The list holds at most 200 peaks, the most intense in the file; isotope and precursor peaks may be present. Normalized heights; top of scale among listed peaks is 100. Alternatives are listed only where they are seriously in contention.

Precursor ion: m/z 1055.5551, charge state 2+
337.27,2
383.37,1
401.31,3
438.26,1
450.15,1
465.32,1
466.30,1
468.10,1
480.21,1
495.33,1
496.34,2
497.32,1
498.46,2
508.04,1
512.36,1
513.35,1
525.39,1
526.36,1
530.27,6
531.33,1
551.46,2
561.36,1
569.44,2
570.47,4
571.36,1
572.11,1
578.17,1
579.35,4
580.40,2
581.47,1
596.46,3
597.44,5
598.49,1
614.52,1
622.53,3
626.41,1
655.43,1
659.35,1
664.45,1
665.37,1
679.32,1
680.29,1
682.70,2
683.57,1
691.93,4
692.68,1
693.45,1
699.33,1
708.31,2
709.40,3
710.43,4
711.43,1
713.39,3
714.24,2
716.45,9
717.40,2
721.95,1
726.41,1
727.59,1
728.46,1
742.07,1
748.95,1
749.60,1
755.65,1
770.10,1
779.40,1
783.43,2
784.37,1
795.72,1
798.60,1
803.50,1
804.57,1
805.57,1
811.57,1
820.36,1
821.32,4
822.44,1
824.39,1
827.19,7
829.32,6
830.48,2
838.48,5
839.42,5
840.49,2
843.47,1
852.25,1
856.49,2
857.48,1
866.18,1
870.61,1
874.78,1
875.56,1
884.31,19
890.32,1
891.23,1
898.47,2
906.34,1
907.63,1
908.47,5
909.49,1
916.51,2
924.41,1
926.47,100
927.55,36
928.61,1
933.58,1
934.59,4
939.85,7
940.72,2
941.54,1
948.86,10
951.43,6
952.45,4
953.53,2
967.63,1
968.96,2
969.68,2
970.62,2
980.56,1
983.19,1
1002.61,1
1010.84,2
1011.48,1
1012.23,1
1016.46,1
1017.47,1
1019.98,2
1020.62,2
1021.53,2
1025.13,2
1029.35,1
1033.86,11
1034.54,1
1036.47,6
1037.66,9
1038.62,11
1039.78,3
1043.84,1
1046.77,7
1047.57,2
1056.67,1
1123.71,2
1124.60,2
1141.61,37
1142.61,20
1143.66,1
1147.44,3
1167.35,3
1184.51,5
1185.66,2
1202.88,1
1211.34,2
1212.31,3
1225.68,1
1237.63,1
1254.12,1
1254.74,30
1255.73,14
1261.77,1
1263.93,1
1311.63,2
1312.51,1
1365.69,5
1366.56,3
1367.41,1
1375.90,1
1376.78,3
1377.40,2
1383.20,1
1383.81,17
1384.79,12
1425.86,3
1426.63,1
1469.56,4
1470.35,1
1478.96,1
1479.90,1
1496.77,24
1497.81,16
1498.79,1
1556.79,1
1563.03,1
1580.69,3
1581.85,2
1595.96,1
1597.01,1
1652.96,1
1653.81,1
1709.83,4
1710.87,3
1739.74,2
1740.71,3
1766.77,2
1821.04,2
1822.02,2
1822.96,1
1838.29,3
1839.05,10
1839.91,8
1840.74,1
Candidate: TLENGVLELSKPLGEEEPR - 99%
Modified residues: none
Molecular formula: C91H152N24O33
Share of listed intensity explained: 66%
Bonds covered: 13 of 18
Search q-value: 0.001
Protein match: Nestin (Nes, Q6P5H2)
Protein positions: 597-615
Measured neutral mass: 2109.096 Da
Peak assignments: 926.47 (y8), 1141.61 (y10), 927.55 (y8+i), 1254.74 (y11), 1496.77 (y13), 1142.61 (y10+i), 884.31 (y16^2), 1383.81 (y12), 1497.81 (y13+i), 1255.73 (y11+i), 1384.79 (y12+i), 1038.62 (b10-18), 1839.05 (b17), 948.86 (y17^2), 716.45 (y6), 1037.66 (y9-17), 1839.91 (b17+i), 827.19 (y15^2), 530.27 (y4), 951.43 (b9-18), 829.32 (y7), 1036.47 (y9-18), 838.48 (b8-18), 597.44 (b6-17), 908.47 (y8-18), 1365.69 (y12-18), 1184.51 (b11), 1709.83 (b16), 710.43 (b7-17), 596.46 (b6-18), 1376.78 (b13-18), 1039.78 (b10-18+i), 709.40 (b7-18), 1366.56 (y12-18+i), 401.31 (y3), 1580.69 (b15), 1710.87 (b16+i), 969.68 (b9), 830.48 (y7+i), 1185.66 (b11+i), 856.49 (b8), 1123.71 (y10-18), 1821.04 (b17-18), 717.40 (y6+i), 1581.85 (b15+i), 711.43 (b7-17+i), 531.33 (y4+i), 598.49 (b6-17+i), 909.49 (y8-18+i), 857.48 (b8+i)

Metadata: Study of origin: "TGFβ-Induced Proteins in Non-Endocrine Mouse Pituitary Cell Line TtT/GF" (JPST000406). The biological material was derived from Mus musculus. Conditions of this sample: strain: TtT/GF; material: cultured cells; silac mix: vehicle (light) and SB431542 TGFβ receptor I inhibitor (heavy); fraction: fraction 3. Peptides were generated by digestion with trypsin. The spectra were recorded on LTQ Orbitrap. Fragment tolerance: 0.5 m/z.